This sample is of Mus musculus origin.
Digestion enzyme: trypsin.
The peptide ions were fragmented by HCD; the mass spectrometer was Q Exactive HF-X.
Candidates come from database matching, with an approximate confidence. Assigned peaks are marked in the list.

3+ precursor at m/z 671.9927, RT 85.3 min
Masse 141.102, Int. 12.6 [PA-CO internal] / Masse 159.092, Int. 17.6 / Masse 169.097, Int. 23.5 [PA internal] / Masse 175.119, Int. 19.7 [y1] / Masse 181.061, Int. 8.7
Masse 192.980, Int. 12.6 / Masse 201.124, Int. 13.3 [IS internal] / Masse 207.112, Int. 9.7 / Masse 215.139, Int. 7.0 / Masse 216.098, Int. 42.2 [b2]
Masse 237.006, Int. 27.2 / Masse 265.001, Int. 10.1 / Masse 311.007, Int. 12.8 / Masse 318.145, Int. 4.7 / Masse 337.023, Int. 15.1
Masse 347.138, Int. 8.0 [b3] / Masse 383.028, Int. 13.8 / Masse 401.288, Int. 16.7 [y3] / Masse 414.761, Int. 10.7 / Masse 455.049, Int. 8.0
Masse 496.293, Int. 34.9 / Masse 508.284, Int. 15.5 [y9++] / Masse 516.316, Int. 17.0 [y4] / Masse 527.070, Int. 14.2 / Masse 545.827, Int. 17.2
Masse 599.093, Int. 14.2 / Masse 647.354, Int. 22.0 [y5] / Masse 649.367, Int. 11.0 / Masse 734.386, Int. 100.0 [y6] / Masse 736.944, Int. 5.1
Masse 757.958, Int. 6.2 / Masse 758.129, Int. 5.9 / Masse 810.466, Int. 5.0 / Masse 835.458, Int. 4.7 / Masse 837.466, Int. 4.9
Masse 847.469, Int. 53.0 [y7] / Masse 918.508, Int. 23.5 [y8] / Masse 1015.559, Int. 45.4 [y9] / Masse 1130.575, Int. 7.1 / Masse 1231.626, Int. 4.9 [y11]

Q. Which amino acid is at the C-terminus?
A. R = arginine.

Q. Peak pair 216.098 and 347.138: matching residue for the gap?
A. gap=131.040; residue=methionine (M); residue mass=131.040

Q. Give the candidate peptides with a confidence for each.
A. SQMTTSFTDPAISMDLLR - near certain

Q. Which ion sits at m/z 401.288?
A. The ion y3 accounts for m/z 401.288: the last 3 residues (LLR), charge 1+.

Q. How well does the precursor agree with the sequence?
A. Against the calculated m/z of 671.9922, the error is +0.8 ppm.

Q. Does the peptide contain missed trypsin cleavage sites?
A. Zero.

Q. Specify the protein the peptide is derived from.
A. Deoxynucleotidyltransferase terminal-interacting protein 1 (Dnttip1, Q99LB0), residues 54 to 71.